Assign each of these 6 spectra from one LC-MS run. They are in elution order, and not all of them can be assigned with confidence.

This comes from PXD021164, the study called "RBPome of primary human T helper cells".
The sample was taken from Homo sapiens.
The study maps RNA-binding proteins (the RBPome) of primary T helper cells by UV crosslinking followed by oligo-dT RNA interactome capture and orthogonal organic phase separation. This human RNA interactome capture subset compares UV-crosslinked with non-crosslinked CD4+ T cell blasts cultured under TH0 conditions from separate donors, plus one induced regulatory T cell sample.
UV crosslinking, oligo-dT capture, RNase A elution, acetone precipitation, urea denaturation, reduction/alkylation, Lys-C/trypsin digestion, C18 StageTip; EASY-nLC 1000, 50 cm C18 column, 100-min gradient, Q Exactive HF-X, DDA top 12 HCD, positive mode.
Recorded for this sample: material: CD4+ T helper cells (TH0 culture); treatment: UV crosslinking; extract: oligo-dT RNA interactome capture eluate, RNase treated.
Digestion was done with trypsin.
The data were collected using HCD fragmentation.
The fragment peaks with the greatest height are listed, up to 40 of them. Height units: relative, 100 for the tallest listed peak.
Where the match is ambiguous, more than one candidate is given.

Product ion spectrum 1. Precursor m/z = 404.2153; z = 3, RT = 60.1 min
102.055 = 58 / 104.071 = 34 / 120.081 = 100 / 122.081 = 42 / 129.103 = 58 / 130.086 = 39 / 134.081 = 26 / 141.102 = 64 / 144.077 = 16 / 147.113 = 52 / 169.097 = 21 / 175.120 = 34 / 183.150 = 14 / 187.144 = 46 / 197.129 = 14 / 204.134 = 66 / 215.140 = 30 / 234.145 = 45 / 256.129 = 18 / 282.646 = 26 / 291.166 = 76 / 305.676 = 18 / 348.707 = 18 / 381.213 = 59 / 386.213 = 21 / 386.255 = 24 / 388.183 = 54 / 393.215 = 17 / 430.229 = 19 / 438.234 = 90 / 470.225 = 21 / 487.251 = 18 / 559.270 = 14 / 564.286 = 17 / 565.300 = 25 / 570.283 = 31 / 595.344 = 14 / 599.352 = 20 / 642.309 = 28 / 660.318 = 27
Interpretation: [Carbamidomethyl]-KSDVETIFSK (favoured, 65%) or KSD[Carbamidomethyl]VETIFSK (outside chance, 5%) or something else (outside chance, 30%)
The fragments leave the site open.
Marked peaks, taking the likeliest candidate:
mz,ion
120.081,immonium F
381.213,y3
102.055,immonium E
129.103,y1-H2O
388.183,b3
147.113,y1
234.145,y2
130.086,y1-NH3
470.225,b4-NH3
256.129,b2-NH3
487.251,b4
595.344,y5

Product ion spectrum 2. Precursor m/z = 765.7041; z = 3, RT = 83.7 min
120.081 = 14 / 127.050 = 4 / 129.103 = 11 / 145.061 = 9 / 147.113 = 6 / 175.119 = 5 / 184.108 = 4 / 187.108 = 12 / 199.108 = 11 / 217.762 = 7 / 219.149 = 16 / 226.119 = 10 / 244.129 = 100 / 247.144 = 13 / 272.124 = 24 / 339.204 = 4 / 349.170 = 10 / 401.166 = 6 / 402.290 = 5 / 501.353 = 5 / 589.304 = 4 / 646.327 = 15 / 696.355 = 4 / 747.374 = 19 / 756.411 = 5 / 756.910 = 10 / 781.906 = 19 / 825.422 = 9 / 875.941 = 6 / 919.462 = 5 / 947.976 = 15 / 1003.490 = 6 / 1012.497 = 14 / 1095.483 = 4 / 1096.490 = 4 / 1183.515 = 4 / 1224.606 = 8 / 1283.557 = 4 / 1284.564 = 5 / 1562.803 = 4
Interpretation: [Carbamidomethyl]-DVEGSTSPQIGDKVEFSISDK (outside chance, 35%) or D[Carbamidomethyl]VEGSTSPQIGDKVEFSISDK (outside chance, 35%) or something else (outside chance, 30%)
The fragments leave the site open.
Marked peaks, taking the likeliest candidate:
mz,ion
244.129,a2
272.124,b2
781.906,y14²⁺
947.976,y18²⁺
1012.497,y19²⁺
120.081,immonium F
129.103,y1-H2O
349.170,y3
226.119,int PQ
145.061,a1
825.422,y15²⁺
1224.606,y11
1003.490,y19-H2O²⁺
147.113,y1
875.941,y16²⁺
401.166,b3
919.462,y17²⁺
1562.803,y14
339.204,int PQI
696.355,y6

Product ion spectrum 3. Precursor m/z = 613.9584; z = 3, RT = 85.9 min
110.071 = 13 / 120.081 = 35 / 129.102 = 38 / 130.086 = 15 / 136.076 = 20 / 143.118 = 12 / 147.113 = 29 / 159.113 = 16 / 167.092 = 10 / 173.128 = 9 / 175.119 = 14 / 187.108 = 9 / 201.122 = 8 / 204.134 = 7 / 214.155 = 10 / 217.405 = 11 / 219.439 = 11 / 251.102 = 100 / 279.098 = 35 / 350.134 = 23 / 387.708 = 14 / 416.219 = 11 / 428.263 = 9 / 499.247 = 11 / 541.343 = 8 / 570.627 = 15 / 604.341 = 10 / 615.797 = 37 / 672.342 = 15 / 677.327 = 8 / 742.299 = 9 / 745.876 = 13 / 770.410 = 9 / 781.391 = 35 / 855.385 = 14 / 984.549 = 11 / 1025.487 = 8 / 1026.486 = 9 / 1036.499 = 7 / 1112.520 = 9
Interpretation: DYAFIH[Carbamidomethyl]FDERDGAVK (favoured, 65%) or something else (outside chance, 35%)
Marked peaks:
mz,ion
251.102,a2
129.102,y1-H2O
615.797,y10²⁺
120.081,immonium F
781.391,y13²⁺
279.098,b2
147.113,y1
350.134,b3
136.076,immonium Y
159.113,y3²⁺
130.086,y1-NH3
672.342,y11²⁺
387.708,y7²⁺
110.071,immonium H
745.876,y12²⁺
1036.499,y9

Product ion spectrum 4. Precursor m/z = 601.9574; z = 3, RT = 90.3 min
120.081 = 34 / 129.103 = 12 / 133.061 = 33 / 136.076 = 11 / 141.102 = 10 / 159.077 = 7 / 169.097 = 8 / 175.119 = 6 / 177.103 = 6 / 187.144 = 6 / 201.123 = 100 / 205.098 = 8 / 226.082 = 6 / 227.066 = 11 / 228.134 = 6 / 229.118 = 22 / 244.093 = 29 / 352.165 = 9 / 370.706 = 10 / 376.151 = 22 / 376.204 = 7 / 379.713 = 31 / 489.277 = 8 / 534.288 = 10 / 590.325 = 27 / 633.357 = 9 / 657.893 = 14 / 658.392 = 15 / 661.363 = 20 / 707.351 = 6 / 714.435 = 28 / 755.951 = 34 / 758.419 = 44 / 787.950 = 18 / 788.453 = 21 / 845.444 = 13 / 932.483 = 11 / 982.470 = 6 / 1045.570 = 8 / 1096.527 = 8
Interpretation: DQFGFINYE[Carbamidomethyl]VGDSKK (uncertain, 40%) or something else (uncertain, 60%)
Marked peaks:
mz,ion
120.081,immonium F
244.093,b2
129.103,y1-H2O
136.076,immonium Y
227.066,b2-NH3
534.288,y5
633.357,y6
1096.527,y9
707.351,y12²⁺
226.082,b2-H2O

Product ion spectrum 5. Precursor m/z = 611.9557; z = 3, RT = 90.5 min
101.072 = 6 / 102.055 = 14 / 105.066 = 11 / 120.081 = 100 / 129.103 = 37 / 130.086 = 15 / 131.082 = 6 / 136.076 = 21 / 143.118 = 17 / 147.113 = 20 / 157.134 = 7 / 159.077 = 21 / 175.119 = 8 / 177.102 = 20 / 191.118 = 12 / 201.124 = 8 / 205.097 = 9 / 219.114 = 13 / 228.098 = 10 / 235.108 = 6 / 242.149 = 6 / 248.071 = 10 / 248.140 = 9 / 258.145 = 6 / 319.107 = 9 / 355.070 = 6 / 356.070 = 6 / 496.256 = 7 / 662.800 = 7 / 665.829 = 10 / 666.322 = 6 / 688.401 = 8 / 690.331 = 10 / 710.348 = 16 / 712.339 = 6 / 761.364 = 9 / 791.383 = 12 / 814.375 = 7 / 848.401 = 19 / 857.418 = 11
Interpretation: KFGYVDFESAE[Carbamidomethyl]DLEK (outside chance, 35%) or KFGYVDFESAED[Carbamidomethyl]LEK (outside chance, 30%) or something else (outside chance, 35%)
The fragments leave the site open.
Marked peaks, taking the likeliest candidate:
mz,ion
120.081,immonium F
129.103,y1-H2O
136.076,immonium Y
159.077,int SA
147.113,y1
177.102,int FG-CO
848.401,y7
710.348,b6
130.086,y1-NH3
102.055,immonium E
857.418,b7
690.331,y5
761.364,y6
205.097,int FG
496.256,b4
131.082,int SA-CO
258.145,y2-H2O

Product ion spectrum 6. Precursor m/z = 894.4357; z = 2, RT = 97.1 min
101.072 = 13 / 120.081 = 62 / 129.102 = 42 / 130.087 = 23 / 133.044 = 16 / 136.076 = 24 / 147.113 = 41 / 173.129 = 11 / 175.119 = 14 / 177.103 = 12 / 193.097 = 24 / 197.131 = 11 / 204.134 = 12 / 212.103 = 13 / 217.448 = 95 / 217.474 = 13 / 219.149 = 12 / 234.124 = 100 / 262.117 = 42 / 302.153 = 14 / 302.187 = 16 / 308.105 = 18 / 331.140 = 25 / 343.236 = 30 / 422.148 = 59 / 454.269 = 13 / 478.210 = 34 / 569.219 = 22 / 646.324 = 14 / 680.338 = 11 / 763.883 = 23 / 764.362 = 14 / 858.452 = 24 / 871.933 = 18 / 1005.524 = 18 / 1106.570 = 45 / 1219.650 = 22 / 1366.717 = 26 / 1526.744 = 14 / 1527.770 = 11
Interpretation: [Carbamidomethyl]-GFC[Carbamidomethyl]FITFKEEEPVK (favoured, 70%) or something else (outside chance, 30%)
Marked peaks:
mz,ion
234.124,a2
120.081,immonium F
422.148,b3
1106.570,y9
129.102,y1-H2O
262.117,b2
147.113,y1
343.236,y3
1366.717,y11
858.452,y7
130.087,y1-NH3
763.883,y12²⁺
1219.650,y10
569.219,b4
1005.524,y8
308.105,int FC[Carbamidomethyl]
133.044,immonium C(cam)
1526.744,y12
454.269,y4-H2O